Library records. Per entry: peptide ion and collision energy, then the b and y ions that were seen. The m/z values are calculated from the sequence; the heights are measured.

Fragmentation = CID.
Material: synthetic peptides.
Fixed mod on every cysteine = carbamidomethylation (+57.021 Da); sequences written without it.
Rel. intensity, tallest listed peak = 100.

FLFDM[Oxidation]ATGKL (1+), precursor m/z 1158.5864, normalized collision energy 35
408.228,2 [b3]|418.266,12 [y4]|489.303,14 [y5]|523.255,14 [b4]|636.339,52 [y6]|670.291,14 [b5]
741.328,27 [b6]|751.365,14 [y7]|842.375,28 [b7]|898.434,24 [y8]|899.397,27 [b8]|1011.518,2 [y9]
1027.492,100 [b9]

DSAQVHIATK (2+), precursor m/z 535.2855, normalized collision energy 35
203.066,7 [b2]|248.160,16 [y2]|274.103,6 [b3]|285.174,1 [y5++]|319.198,35 [y3]|376.190,1 [b7++]
398.737,11 [y7++]|402.162,19 [b4]|432.282,35 [y4]|434.256,72 [y8++]|462.233,5 [b9++]|477.772,100 [y9++]
501.230,21 [b5]|569.341,88 [y5]|638.289,24 [b6]|668.409,68 [y6]|751.373,27 [b7]|796.468,29 [y7]
822.410,23 [b8]|867.505,9 [y8]|923.458,19 [b9]

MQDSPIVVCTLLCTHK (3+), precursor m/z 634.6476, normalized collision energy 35
193.113,1 [y3++]|260.106,1 [b2]|273.129,1 [y4++]|284.172,1 [y2]|375.133,1 [b3]|385.219,1 [y3]
386.213,1 [y6++]|462.165,1 [b4]|516.752,1 [y8++]|545.250,1 [y4]|559.218,1 [b5]|566.286,1 [y9++]
615.820,1 [y10++]|658.334,1 [y5]|672.302,2 [b6]|672.362,2 [y11++]|720.889,100 [y12++]|764.405,2 [y13++]
771.371,1 [b7]|771.418,1 [y6]|821.918,2 [y14++]|870.439,1 [b8]|872.466,1 [y7]|878.415,1 [b15++]
1030.470,1 [b9]|1032.496,1 [y8]|1131.517,1 [b10]|1131.565,1 [y9]|1244.601,1 [b11]|1343.717,1 [y11]
1440.770,1 [y12]

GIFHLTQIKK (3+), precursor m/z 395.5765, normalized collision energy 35
147.113,2 [y1]|171.113,4 [b2]|194.650,1 [y3++]|228.124,1 [b4++]|258.679,1 [y4++]|275.208,1 [y2]
309.203,1 [y5++]|318.181,1 [b3]|335.190,1 [b6++]|365.745,1 [y6++]|388.292,3 [y3]|399.219,1 [b7++]
434.274,9 [y7++]|455.240,1 [b4]|507.808,100 [y8++]|516.350,2 [y4]|519.808,35 [b9++]|564.350,1 [y9++]
568.324,1 [b5]|617.398,1 [y5]|669.372,1 [b6]|730.482,3 [y6]|797.430,1 [b7]|867.541,1 [y7]
910.515,1 [b8]

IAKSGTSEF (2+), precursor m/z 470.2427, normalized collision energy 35
166.086,26 [y1]|185.128,26 [b2]|229.142,1 [b5++]|295.129,3 [y2]|313.223,6 [b3]|323.182,5 [b7++]
382.161,6 [y3]|387.703,49 [b8++]|400.255,4 [b4]|413.701,2 [y8++]|457.277,5 [b5]|483.209,3 [y4]
540.230,5 [y5]|558.325,9 [b6]|627.262,27 [y6]|645.357,13 [b7]|755.357,100 [y7]|774.399,57 [b8]
826.394,34 [y8]

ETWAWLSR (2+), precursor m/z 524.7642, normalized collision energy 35
175.119,3 [y1]|231.098,3 [b2]|262.151,37 [y2]|316.679,1 [y5++]|375.235,100 [y3]|409.719,15 [y6++]
417.177,3 [b3]|460.243,1 [y7++]|488.214,7 [b4]|561.314,62 [y4]|632.352,20 [y5]|674.293,4 [b5]
787.377,5 [b6]|818.431,17 [y6]|874.409,1 [b7]|919.478,1 [y7]

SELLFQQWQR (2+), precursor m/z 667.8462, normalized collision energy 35
217.082,13 [b2]|303.178,15 [y2]|330.166,38 [b3]|373.191,1 [y5++]|443.250,24 [b4]|446.725,2 [y6++]
489.257,36 [y3]|503.267,5 [y7++]|559.809,47 [y8++]|590.318,23 [b5]|617.315,39 [y4]|624.330,1 [y9++]
718.377,15 [b6]|745.374,63 [y5]|846.436,18 [b7]|892.442,100 [y6]|1005.526,30 [y7]|1032.515,19 [b8]
1118.611,7 [y8]|1160.573,24 [b9]

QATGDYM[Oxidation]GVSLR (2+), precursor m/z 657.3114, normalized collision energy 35
200.103,3 [b2]|288.203,7 [y2]|301.151,2 [b3]|339.684,1 [y6++]|358.172,2 [b4]|375.235,100 [y3]
421.215,2 [y7++]|473.199,4 [b5]|474.303,6 [y4]|478.729,1 [y8++]|507.240,7 [y9++]|531.325,36 [y5]
557.763,55 [y10++]|593.282,3 [y11++]|636.262,3 [b6]|678.360,21 [y6]|783.298,2 [b7]|840.319,1 [b8]
841.424,34 [y7]|939.388,10 [b9]|956.451,10 [y8]|1013.472,17 [y9]|1026.420,1 [b10]|1114.520,25 [y10]
1139.504,2 [b11]|1185.557,1 [y11]

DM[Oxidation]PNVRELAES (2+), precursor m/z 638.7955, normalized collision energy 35
235.092,3 [y2]|263.070,12 [b2]|306.130,3 [y3]|360.122,1 [b3]|402.217,1 [y7++]|419.214,1 [y4]
429.692,1 [b7++]|459.238,1 [y8++]|474.165,1 [b4]|486.234,4 [b8++]|507.764,37 [y9++]|521.753,15 [b9++]
548.256,1 [y5]|573.234,6 [b5]|581.282,6 [y10++]|586.274,100 [b10++]|704.357,9 [y6]|729.335,3 [b6]
803.426,2 [y7]|858.377,3 [b7]|917.469,1 [y8]|971.461,17 [b8]|1014.521,57 [y9]|1042.499,23 [b9]
1171.541,1 [b10]

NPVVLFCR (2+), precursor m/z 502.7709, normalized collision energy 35
175.119,2 [y1]|212.103,16 [b2]|298.155,1 [y4++]|311.171,45 [b3]|335.150,13 [y2]|347.689,1 [y5++]
397.223,10 [y6++]|410.240,41 [b4]|445.749,38 [y7++]|482.218,68 [y3]|523.324,22 [b5]|595.302,100 [y4]
670.392,6 [b6]|694.370,88 [y5]|793.439,20 [y6]|830.423,3 [b7]|890.492,1 [y7]

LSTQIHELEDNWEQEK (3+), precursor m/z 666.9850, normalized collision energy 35
201.123,4 [b2]|267.132,2 [y4++]|276.155,4 [y2]|302.171,1 [b3]|340.690,3 [b6++]|360.172,4 [y5++]
404.214,8 [y3]|405.211,4 [b7++]|417.193,11 [y6++]|430.230,6 [b4]|461.753,7 [b8++]|474.707,10 [y7++]
526.275,10 [b9++]|533.257,28 [y4]|539.228,10 [y8++]|543.314,9 [b5]|583.788,20 [b10++]|595.770,14 [y9++]
640.810,32 [b11++]|680.373,6 [b6]|719.336,25 [y5]|728.821,18 [y11++]|733.849,17 [b12++]|785.363,21 [y12++]
798.370,17 [b13++]|809.415,9 [b7]|833.379,18 [y6]|862.400,15 [b14++]|899.916,100 [y14++]|922.499,5 [b8]
926.921,11 [b15++]|943.432,42 [y15++]|948.406,28 [y7]|1051.542,5 [b9]|1077.448,10 [y8]|1166.569,1 [b10]
1190.532,1 [y9]|1456.634,1 [y11]